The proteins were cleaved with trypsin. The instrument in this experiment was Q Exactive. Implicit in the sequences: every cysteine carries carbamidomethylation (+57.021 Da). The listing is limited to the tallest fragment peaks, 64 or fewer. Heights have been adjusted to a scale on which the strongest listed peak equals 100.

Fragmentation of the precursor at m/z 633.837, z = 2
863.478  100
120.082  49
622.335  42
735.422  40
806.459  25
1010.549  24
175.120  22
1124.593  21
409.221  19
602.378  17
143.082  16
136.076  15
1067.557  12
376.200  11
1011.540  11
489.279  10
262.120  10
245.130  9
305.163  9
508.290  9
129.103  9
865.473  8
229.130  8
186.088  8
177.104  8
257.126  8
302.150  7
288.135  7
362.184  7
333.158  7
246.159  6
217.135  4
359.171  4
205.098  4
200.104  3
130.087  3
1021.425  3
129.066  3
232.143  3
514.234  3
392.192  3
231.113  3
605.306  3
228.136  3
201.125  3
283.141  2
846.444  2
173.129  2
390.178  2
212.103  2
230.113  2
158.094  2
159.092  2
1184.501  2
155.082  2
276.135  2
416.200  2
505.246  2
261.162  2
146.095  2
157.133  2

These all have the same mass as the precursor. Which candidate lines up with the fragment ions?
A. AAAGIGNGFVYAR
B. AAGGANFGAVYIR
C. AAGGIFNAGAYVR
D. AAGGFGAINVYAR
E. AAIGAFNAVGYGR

The answer is AAGGFGAINVYAR, option D.

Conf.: almost certain, 99%
Ions assigned: 120.082 immonium F | 129.066 internal-AG | 136.076 immonium Y | 143.082 b_2+ | 158.094 y_1-NH3+ | 175.120 y_1+ | 177.104 internal-GF-CO | 186.088 internal-AGG | 200.104 b_3+ | 205.098 internal-GF | 228.136 internal-IN | 229.130 y_2-NH3+ | 246.159 y_2+ | 257.126 b_4+ | 262.120 internal-GGF | 276.135 internal-FGA | 333.158 internal-AGGF | 392.192 y_3-NH3+ | 409.221 y_3+ | 508.290 y_4+ | 605.306 y_5-NH3+ | 622.335 y_5+ | 735.422 y_6+ | 806.459 y_7+ | 846.444 y_8-NH3+ | 863.478 y_8+ | 1010.549 y_9+ | 1124.593 y_11+